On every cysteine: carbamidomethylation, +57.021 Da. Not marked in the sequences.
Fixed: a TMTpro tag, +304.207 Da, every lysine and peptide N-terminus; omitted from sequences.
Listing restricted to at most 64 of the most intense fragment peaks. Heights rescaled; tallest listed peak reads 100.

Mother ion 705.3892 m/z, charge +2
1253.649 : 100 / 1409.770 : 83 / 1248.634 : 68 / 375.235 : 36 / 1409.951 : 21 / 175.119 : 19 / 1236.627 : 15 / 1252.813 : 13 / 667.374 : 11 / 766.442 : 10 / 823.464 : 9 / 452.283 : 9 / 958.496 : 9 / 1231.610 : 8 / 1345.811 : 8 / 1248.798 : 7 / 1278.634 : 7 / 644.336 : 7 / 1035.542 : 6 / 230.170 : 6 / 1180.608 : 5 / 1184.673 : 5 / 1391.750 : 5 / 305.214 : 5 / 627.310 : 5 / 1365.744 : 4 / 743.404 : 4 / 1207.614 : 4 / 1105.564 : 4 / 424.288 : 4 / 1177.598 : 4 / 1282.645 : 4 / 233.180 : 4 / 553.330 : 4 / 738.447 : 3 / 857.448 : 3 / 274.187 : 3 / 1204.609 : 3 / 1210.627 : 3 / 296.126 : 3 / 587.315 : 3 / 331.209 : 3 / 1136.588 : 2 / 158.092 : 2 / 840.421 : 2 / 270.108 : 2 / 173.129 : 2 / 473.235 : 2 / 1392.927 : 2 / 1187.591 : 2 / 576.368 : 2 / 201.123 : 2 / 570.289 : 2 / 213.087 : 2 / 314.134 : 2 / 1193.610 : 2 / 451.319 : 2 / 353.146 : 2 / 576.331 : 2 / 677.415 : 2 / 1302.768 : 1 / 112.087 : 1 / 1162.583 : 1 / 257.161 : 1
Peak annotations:
  175.119 y1 +R
  274.187 y2 +V
  375.235 y3 +T
  587.315 y5 +PD
  644.336 y6 +G
  743.404 y7 +V
  857.448 y8 +N
  958.496 y9 +T
  452.283 b1 +F
  553.330 b2 +T
  667.374 b3 +N
  766.442 b4 +V
  823.464 b5 +G
  1035.542 b7 +PD
  1136.588 b8 +T
  158.092 y1-17
  257.161 y2-17
  473.235 y4-17
  570.289 y5-17
  627.310 y6-17
  840.421 y8-17
  424.288 a1
  738.447 a4
  1409.770 prec
  270.108 internal GPD
  296.126 internal PDT-18
  314.134 internal PDT
  112.087 immonium R-17
  305.214 whole tag
Assignment: FTNVGPDTVR
ID confidence: confident, 99%
Chemical formula: C56[13C]7H101N15[15N]2O19 | Monoisotopic mass: 1408.7635 Da | Precursor error: +0.2 ppm | Matched intensity: 44% | Species: Python bivittatus | Neutral mass: 1408.764 Da | Residues the ladder does not order: P6-D7

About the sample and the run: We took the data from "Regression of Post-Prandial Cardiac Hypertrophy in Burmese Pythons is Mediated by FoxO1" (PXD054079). The sample was obtained from Python bivittatus. Conditions of this sample: material: heart ventricle tissue; mixed: pooled feeding timepoints (TMT multiplex). Proteins were proteolysed with trypsin. Instrument | Q Exactive HF-X. Charge deconvolution was applied to those fragments whose charge was readable.